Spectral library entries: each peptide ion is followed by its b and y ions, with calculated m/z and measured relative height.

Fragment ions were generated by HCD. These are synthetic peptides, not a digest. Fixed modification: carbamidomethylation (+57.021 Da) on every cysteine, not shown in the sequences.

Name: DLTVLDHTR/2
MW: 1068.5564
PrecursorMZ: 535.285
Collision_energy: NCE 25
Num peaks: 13
175.119 13 y1
229.118 55 b2
276.167 11 y2
330.166 47 b3
370.706 22 y6++
413.226 22 y3
421.230 92 y7++
429.234 14 b4
477.772 24 y8++
528.253 57 y4
641.337 100 y5
740.405 50 y6
841.453 71 y7

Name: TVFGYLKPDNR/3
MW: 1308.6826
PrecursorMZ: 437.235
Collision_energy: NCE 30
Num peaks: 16
175.119 7 y1
201.123 30 b2
251.124 3 y4++
289.162 74 y2
315.172 10 y5++
371.714 5 y6++
404.189 4 y3
453.246 20 y7++
481.756 34 y8++
501.242 100 y4
555.291 68 y9++
604.825 4 y10++
629.337 45 y5
742.421 27 y6
905.484 5 y7
962.505 7 y8

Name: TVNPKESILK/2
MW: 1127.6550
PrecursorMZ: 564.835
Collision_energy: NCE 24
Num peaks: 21
147.113 20 y1
201.123 34 b2
260.197 9 y2
315.166 23 b3
359.229 1 y6++
373.281 1 y3
407.755 7 y7++
435.240 1 b8++
460.313 5 y4
464.777 100 y8++
491.782 1 b9++
514.311 10 y9++
540.314 1 b5
589.356 4 y5
669.357 5 b6
717.451 2 y6
756.389 2 b7
814.503 52 y7
869.473 11 b8
928.546 41 y8
982.557 11 b9

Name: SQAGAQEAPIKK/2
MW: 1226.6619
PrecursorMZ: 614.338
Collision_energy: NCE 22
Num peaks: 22
147.113 26 y1
216.098 100 b2
275.208 18 y2
287.135 44 b3
344.156 8 b4
388.292 2 y3
415.194 18 b5
471.274 9 y9++
485.345 49 y4
506.793 89 y10++
543.252 10 b6
556.382 26 y5
570.822 7 y11++
672.295 17 b7
685.424 22 y6
743.332 25 b8
813.483 30 y7
884.520 11 y8
941.541 57 y9
953.469 12 b10
1012.579 76 y10
1081.564 15 b11

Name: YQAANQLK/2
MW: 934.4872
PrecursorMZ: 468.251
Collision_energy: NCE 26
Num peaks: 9
147.113 6 y1
260.197 3 y2
292.129 35 b2
363.166 7 b3
386.719 6 y7++
502.298 4 y4
573.336 15 y5
644.373 100 y6
772.431 7 y7

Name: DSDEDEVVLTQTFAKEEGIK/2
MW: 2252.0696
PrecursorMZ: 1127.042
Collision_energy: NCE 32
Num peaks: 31
147.113 17 y1
203.066 3 b2
260.197 2 y2
317.218 23 y3
318.093 15 b3
446.261 17 y4
447.136 35 b4
562.163 34 b5
575.304 22 y5
626.333 4 y11++
682.875 3 y12++
691.205 87 b6
703.398 25 y6
732.409 14 y13++
774.436 23 y7
781.943 18 y14++
790.274 98 b7
846.464 18 y15++
889.342 52 b8
903.978 10 y16++
921.504 22 y8
968.499 11 y17++
1002.426 14 b9
1022.552 50 y9
1069.529 17 y19++
1103.474 4 b10
1150.610 39 y10
1251.658 100 y11
1364.742 97 y12
1463.810 65 y13
1562.879 12 y14

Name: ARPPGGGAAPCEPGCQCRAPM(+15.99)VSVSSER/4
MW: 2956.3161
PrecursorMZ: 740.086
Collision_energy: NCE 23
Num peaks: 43
228.146 4 b2
297.161 1 b7++
332.680 10 b8++
368.198 23 b9++
382.201 1 y7++
416.725 4 b10++
478.226 2 y4
496.740 8 b11++
504.245 5 y9++
561.261 28 b12++
561.585 1 y14+++
577.294 2 y5
593.315 3 b7
609.788 2 b13++
612.943 79 y16+++
617.814 1 y11++
638.299 2 b14++
655.957 4 y17+++
664.353 19 b8
697.829 4 y12++
718.314 3 b15++
732.317 3 b21+++
735.390 78 b9
741.652 100 y19+++
761.859 6 y13++
763.394 1 y7
765.331 7 y20+++
765.340 7 b22+++
782.343 1 b16++
841.874 3 y14++
870.385 6 y15++
910.430 1 y8
910.733 2 y26+++
918.911 77 y16++
975.928 2 b19++
983.432 8 y17++
992.473 4 b11
1007.483 2 y9
1063.448 6 y18++
1111.974 26 y19++
1121.516 21 b12
1147.493 1 y20++
1147.506 1 b22++

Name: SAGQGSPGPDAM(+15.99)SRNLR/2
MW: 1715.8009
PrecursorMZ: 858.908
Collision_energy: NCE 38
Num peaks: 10
159.076 32 b2
175.119 100 y1
216.098 8 b3
288.203 10 y2
344.156 10 b4
402.246 15 y3
488.210 10 b6
558.347 8 y4
615.306 9 y11++
645.379 10 y5

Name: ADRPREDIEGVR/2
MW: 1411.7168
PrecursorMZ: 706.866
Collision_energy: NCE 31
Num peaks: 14
175.119 16 y1
331.209 15 y3
343.172 11 b3
535.783 9 y9++
573.336 28 y5
596.326 6 b5
613.834 100 y10++
619.810 7 b11++
688.362 11 y6
840.396 13 b7
1070.559 5 y9
1082.522 5 b9
1139.544 4 b10
1238.612 4 b11

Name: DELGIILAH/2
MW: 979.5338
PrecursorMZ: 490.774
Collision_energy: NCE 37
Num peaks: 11
156.077 100 y1
227.114 53 y2
245.077 63 b2
340.198 21 y3
358.161 4 b3
415.182 6 b4
453.282 15 y4
566.366 3 y5
623.388 17 y6
736.472 5 y7
825.472 3 b8

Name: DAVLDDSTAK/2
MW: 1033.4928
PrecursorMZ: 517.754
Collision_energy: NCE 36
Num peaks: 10
147.113 10 y1
187.071 79 b2
218.150 20 y2
286.140 21 b3
319.198 16 y3
406.230 28 y4
521.257 30 y5
636.284 70 y6
749.368 100 y7
848.436 21 y8